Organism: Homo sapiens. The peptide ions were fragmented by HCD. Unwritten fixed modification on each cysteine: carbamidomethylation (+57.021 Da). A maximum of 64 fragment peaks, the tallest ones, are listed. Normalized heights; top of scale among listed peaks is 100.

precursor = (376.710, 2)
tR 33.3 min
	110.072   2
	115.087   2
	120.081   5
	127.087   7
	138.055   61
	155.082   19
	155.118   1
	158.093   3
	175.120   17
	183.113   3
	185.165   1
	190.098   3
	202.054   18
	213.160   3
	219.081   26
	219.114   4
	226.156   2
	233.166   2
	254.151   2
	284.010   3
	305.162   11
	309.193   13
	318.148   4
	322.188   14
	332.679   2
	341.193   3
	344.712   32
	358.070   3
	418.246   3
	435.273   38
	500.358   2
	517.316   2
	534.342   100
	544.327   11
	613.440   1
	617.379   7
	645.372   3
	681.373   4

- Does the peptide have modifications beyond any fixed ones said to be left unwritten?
  Yes, it carries oxidation on M2.

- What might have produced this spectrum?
  1. AM[Oxidation]VLFR | 99%

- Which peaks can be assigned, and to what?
  y4+ 534.342, y3+ 435.273, precursor-CH4SO++ 344.712, b2+ 219.081, b2-CH4SO+ 155.082, y1+ 175.120, y2+ 322.188, y5-CH4SO++ 309.193, y2-NH3+ 305.162, y5-CH4SO+ 617.379, immonium F 120.081, y5+ 681.373, b3+ 318.148, y3-NH3+ 418.246, y5++ 341.193, y1-NH3+ 158.093, internal-VL 213.160, y4-NH3+ 517.316, b3-CH4SO+ 254.151, y5-NH3++ 332.679, internal-VL-CO 185.165

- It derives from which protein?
  G-protein coupled receptor 52 (GPR52, Q9Y2T5), residues 264 to 269 (not unique: other genes encoding it, 2).

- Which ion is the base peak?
  The signal at m/z 534.342 is annotated y4+: the last 4 residues (VLFR), charge 1+.

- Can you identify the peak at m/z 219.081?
  What appears at m/z 219.081 is b2+, namely the first 2 residues (AM), charge 1+.